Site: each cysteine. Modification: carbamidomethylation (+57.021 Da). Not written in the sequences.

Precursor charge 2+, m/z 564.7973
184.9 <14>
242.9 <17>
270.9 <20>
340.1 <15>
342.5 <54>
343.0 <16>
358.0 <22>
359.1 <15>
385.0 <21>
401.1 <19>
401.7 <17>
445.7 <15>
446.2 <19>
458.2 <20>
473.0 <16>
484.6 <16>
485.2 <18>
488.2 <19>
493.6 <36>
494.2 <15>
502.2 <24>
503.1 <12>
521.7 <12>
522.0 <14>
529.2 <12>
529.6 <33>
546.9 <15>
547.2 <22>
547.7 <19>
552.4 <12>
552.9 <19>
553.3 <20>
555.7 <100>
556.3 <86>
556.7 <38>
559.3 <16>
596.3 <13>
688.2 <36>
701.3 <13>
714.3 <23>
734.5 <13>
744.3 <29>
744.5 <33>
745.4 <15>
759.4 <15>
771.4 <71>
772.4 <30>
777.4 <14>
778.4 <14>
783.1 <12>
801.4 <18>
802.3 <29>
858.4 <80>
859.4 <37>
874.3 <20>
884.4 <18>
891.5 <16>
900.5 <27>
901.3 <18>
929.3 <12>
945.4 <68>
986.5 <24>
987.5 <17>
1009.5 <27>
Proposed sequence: AAGASGPEDILK (prob. 0.50) or AAGASGPEDLLK (prob. 0.50)
Mass alone cannot separate the I and L versions.
What each peak is (first sequence): 488.2 is y4 | 714.3 is y6 +PE | 771.4 is y7 +G | 858.4 is y8 +S | 929.3 is y9 +A | 986.5 is y10 +G | 493.6 is y10^2 | 529.6 is y11^2 +A | 340.1 is b5-H2O | 494.2 is b7-H2O | 358.0 is b5 or y6^2 | 555.7 is p-H2O^2 | 772.4 is y7 isotope | 859.4 is y8 isotope | 987.5 is y10 isotope

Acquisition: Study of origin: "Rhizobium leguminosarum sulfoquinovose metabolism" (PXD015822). Source organism: Rhizobium cf. leguminosarum. The sample: material: whole cell lysate; treatment: sulfoquinovose. Proteins were subjected to digestion with trypsin. Setup: LTQ Orbitrap Elite, CID. Fragment m/z values are accurate only to about 0.5.